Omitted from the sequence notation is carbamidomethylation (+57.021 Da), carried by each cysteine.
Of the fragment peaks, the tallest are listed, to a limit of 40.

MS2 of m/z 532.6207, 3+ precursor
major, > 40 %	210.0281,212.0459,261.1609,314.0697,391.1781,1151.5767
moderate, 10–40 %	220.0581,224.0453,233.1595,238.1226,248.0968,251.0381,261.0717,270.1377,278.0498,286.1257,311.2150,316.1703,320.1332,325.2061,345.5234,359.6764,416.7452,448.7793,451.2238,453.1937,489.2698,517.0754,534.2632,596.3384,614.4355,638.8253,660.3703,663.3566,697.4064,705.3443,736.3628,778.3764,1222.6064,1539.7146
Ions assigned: 391.1781 is y3 +EDK, 705.3443 is y5 +WK, 1151.5767 is y9, 1222.6064 is y10 +A, 261.1609 is b2 +LF
Hits:
1. LFIAPVSYWKEDK (prob. 0.90)
Calculated monoisotopic mass: 1594.8395 Da; Precursor error: +0.5 ppm; Matched intensity: 23%; From protein: Mitochondrial ATPase complex subunit ATP10 (ATP10, P18496); Location: 100-112; Order not shown by the fragments: L1-F2, P5-Y8, W9-K10, E11-K13

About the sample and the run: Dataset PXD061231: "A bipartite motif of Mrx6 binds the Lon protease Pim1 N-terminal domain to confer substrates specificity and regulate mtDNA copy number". Material from Saccharomyces cerevisiae was analysed. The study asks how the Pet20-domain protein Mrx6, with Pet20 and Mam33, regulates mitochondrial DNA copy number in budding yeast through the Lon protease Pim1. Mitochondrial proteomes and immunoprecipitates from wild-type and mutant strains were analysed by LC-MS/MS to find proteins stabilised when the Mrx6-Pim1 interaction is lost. Recorded for this sample: material: mitochondria. Proteins were proteolysed with trypsin. MS/MS acquired on impact II. These are deconvoluted peaks, so an ion of higher charge, the precursor included, can appear at its 1+ m/z.